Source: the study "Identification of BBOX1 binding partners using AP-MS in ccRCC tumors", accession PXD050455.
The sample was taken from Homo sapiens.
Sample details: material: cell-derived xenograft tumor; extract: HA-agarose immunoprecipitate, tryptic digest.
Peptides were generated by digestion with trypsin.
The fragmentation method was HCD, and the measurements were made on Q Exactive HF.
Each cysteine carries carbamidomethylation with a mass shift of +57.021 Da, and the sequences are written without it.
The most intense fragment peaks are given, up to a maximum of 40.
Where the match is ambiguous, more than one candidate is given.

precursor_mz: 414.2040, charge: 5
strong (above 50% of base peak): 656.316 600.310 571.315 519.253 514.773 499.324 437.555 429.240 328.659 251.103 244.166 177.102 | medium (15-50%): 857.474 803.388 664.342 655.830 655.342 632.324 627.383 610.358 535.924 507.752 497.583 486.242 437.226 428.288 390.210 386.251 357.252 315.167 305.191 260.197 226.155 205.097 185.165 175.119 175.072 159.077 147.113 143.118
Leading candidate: SAVGFDYQGKTEKHESQR
P(correct): 0.99
Also possible: none
Calculated monoisotopic mass: 2065.9817 Da | Mass error: +0.9 ppm | Explained intensity: 36% | Cleavages seen: 11 of 17 | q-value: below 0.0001 | From protein: Src substrate cortactin (CTTN, Q14247) | Protein positions: 172-189 | Order not fixed by the main ion series: S1-A2, V3-G4, G9-K10, T11-K13, S16-Q17
Peak assignments: {"159.077": "b2+", "175.119": "y1+", "315.167": "b4+", "328.659": "y5++", "390.210": "y3+", "497.583": "y12+++", "507.752": "y8++", "519.253": "y4+", "535.924": "y13+++", "600.310": "y10++", "655.830": "y11-NH3++", "656.316": "y5+", "664.342": "y11++", "803.388": "y13++"}